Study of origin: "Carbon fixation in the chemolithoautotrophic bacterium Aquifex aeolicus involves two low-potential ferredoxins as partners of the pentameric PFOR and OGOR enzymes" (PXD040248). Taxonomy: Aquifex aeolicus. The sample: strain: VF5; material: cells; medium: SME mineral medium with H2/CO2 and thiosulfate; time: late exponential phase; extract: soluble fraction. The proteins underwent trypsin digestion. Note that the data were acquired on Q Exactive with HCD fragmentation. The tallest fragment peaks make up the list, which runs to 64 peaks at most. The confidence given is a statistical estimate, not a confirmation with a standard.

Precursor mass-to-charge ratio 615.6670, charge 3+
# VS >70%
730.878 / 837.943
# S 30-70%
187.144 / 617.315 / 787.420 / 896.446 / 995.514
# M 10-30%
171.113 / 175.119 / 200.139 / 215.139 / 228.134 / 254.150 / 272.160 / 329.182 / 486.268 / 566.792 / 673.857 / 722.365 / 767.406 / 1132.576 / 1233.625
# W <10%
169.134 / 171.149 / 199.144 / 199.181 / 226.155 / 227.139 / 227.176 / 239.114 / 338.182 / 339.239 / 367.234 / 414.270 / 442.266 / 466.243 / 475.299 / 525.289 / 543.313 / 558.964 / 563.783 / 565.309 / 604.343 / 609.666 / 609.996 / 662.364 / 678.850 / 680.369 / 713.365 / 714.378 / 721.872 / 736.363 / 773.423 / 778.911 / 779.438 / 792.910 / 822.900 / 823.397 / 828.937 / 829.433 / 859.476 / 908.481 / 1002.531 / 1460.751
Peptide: GITINITHVEYETAKR
ID confidence: confident
Competing matches: none in contention
PTMs: none
Calculated monoisotopic mass: 1843.9792 Da
Share of listed intensity explained: 85%
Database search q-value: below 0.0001
Species: Aquifex aeolicus
Measured neutral mass: 1843.979 Da
Marked peaks:
y12++ 730.878
y14++ 837.943
IT-CO internal 187.144
y10++ 617.315
y13++ 787.420
y7 896.446
y8 995.514
b2 171.113
y10 1233.625
y9 1132.576
y9++ 566.792
TIN internal 329.182
b3 272.160
y6 767.406
y11++ 673.857
b3-H2O 254.150
y1 175.119
IT internal 215.139
IN internal 228.134
y12-NH3++ 722.365
AK internal 200.139
y14-NH3++ 829.433
y4 475.299
y5 604.343
y14-H2O++ 828.937
parent-NH3+++ 609.996
TH internal 239.114
y12-H2O++ 721.872
b4-H2O 367.234
y14+++ 558.964
ITIN internal 442.266
parent-H2O+++ 609.666
NITH internal 466.243
THV internal 338.182
y12 1460.751
y13-NH3++ 778.911